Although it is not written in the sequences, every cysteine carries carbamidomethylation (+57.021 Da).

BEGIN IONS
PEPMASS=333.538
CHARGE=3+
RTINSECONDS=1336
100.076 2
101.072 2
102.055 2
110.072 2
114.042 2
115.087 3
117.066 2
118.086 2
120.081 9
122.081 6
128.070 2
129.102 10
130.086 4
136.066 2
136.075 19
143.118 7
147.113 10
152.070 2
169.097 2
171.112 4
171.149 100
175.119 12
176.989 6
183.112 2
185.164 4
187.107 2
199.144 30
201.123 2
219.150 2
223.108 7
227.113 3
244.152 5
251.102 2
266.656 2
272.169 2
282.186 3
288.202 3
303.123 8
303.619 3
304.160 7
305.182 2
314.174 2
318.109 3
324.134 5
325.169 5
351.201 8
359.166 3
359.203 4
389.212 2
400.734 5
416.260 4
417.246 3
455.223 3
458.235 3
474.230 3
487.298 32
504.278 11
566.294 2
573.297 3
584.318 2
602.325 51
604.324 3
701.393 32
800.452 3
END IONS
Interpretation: VVVVDSRPK
Match probability: 0.99
Modified residues: none | Chemical formula: C44H79N13O13 | Calculated mass: 997.5920 Da | Intensity explained: 60% | Backbone bonds with an ion: 5 of 8 | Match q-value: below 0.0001 | Residues whose order the peaks leave open: S6-P8
Annotation: 129.102: y_1-H2O, 130.086: y_1-NH3, 147.113: y_1, 171.149: a_2, 199.144: b_2, 244.152: y_4 2+, 351.201: y_6 2+, 359.166: internal-DSR, 400.734: y_7 2+, 458.235: internal-VDSR, 487.298: y_4, 584.318: y_5-H2O, 602.325: y_5, 701.393: y_6

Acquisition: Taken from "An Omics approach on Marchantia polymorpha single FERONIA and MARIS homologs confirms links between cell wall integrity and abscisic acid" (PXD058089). Sample: Marchantia polymorpha. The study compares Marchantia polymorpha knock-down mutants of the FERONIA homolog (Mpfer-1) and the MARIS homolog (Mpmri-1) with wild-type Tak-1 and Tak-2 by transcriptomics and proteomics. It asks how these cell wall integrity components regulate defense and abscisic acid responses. The sample: run type: fraction series; material: thallus with rhizoids; pooled conditions: Tak-1, Tak-2, Mpfer-1, Mpmri-1; extract: strong cation exchange fractionation; fraction: SCX fraction 8. Proteins were digested with trypsin. Fragment spectra were generated by HCD and measured on Q Exactive Plus.